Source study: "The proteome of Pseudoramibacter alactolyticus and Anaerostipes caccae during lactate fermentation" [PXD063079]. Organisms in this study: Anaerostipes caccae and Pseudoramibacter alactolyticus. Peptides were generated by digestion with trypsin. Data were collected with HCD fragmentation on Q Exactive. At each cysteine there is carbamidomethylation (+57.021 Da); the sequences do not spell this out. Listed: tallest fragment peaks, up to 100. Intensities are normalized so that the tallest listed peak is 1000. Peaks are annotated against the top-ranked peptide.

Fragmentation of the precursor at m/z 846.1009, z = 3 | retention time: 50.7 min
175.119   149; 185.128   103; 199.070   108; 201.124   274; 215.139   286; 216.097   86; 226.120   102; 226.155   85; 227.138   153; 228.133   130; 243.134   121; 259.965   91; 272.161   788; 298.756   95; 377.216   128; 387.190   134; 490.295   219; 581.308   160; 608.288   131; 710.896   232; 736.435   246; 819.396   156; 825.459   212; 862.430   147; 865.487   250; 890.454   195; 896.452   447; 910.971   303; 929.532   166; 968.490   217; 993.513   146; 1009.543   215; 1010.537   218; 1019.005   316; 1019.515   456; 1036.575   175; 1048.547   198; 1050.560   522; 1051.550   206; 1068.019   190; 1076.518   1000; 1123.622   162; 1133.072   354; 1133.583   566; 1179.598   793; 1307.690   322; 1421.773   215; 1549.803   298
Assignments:
175.12: y1 +R
377.22: y3 +TT
490.30: y4 +L
736.44: y6 +FV
865.49: y7 +E
1050.56: y9 +GQ
1179.60: y10 +E
1307.69: y11 +K
710.90: y12++ +L
1549.80: y13 +E
910.97: y16++ +GDV
968.49: y17++ +D
1019.01: y18++ +T
1076.52: y19++ +D
1133.07: y20++ +L
272.16: b3 +TGL
581.31: y10-H2O++
1068.02: y19-NH3++
215.14: int(LT)
243.13: int(EL)
1019.52: y18++ M+1
1133.58: y20++ M+1
Potential peptides:
1) TGLLDTDGDVELKEGQEFVLTTR	confident, 99%
Modifications: none
Molecular formula: C109H178N28O41
Monoisotopic mass: 2535.2704 Da
Matched intensity: 65%
Bonds covered: 15 of 22
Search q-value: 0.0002
From protein: Pyruvate kinase (pyk, B0M9Z8)
Protein positions: 82-104
Neutral mass: 2535.281 Da
Stretches of unproven order: T1-L3, G8-V10, G15-Q16, F18-V19